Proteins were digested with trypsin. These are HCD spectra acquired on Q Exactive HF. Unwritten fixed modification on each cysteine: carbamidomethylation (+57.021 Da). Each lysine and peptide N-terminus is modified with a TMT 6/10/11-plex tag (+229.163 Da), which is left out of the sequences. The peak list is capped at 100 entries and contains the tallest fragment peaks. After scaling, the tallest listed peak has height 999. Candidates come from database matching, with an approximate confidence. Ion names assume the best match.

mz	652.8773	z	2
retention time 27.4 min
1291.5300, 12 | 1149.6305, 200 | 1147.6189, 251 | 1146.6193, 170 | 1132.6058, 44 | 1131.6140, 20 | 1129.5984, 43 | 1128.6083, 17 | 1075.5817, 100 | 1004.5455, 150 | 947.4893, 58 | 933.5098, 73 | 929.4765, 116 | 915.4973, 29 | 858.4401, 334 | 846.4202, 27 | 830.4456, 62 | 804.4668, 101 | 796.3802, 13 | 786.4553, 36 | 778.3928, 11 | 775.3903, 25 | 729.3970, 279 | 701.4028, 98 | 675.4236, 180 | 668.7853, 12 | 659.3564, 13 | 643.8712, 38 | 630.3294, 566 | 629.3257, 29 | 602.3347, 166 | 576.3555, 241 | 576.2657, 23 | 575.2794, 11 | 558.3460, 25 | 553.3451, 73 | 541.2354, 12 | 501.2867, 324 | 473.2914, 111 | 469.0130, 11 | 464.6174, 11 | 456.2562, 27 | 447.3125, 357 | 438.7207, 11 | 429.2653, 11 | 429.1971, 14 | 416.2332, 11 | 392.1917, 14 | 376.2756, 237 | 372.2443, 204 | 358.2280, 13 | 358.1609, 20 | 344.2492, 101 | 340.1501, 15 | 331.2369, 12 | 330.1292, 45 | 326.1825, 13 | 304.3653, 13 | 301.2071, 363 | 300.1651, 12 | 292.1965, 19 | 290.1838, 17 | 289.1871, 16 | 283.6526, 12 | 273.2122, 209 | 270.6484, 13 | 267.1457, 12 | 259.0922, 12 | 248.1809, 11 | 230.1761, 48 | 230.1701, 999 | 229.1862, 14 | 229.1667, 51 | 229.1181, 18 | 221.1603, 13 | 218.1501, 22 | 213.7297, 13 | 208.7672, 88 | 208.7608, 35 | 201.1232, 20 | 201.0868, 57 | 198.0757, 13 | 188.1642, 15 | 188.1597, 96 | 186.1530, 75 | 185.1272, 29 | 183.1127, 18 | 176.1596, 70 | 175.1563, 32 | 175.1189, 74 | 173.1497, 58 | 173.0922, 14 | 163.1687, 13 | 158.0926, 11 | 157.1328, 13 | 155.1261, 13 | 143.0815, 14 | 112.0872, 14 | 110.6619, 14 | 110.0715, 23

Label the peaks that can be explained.
376.2756 y1 +K, 447.3125 y2 +A, 576.3555 y3 +E, 675.4236 y4 +V, 804.4668 y5 +E, 933.5098 y6 +E, 1004.5455 y7 +A, 301.2071 b1 +A, 372.2443 b2 +A, 501.2867 b3 +E, 630.3294 b4 +E, 729.3970 b5 +V, 858.4401 b6 +E, 929.4765 b7 +A, 558.3460 y3-H2O, 786.4553 y5-H2O, 915.4973 y6-H2O, 273.2122 a1, 344.2492 a2, 473.2914 a3, 602.3347 a4, 701.4028 a5, 830.4456 a6, 643.8712 prec-H2O++, 173.0922 int. AE-CO, 201.0868 int. AE, 201.1232 int. EV-CO, 229.1181 int. EV, 259.0922 int. EE, 330.1292 int. AEE, 340.1501 int. EEV-H2O, 358.1609 int. EEV, 429.1971 int. AEEV, 230.1701 cleaved tag

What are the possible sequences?
1. AAEEVEAK - secure, 99%